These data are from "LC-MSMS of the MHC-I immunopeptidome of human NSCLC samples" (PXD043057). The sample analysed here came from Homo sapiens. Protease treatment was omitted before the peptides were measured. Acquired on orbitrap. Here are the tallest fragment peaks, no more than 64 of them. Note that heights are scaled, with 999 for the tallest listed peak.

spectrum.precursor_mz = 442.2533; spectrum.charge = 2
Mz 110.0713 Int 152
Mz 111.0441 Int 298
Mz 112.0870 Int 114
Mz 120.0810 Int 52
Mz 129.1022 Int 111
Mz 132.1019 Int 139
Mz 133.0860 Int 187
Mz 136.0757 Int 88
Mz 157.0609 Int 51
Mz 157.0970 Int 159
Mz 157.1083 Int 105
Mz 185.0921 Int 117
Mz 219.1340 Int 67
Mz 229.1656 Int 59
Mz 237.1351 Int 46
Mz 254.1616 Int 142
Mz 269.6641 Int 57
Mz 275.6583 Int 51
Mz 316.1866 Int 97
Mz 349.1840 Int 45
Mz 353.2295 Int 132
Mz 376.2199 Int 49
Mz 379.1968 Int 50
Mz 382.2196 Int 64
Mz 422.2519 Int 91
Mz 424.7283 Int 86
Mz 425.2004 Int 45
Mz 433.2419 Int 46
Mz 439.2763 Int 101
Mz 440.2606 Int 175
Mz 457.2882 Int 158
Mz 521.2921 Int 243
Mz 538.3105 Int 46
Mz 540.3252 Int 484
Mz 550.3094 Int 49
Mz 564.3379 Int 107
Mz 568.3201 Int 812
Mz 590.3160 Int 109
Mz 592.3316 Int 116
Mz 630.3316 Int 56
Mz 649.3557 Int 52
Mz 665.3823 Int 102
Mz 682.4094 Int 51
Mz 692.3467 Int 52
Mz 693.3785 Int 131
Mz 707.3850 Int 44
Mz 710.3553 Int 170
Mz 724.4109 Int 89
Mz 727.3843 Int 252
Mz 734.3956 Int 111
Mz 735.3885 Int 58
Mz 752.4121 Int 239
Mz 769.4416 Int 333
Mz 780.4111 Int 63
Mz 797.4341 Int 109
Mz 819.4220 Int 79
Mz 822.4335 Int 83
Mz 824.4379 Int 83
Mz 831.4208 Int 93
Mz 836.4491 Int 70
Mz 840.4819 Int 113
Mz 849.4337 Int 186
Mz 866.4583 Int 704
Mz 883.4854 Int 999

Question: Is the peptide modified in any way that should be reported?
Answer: No, there is none to report.

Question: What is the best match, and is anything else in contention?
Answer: RPVSQPSL
Estimated confidence: 99%

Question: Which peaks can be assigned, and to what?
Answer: {"112.0870": "R-17 immonium", "132.1019": "y1", "219.1340": "y2", "237.1351": "b2-17", "254.1616": "b2", "275.6583": "b5-18^2", "316.1866": "y3", "353.2295": "b3", "422.2519": "b4-18", "440.2606": "b4", "540.3252": "a5", "550.3094": "b5-18", "568.3201": "b5", "724.4109": "a7", "734.3956": "b7-18", "752.4121": "b7"}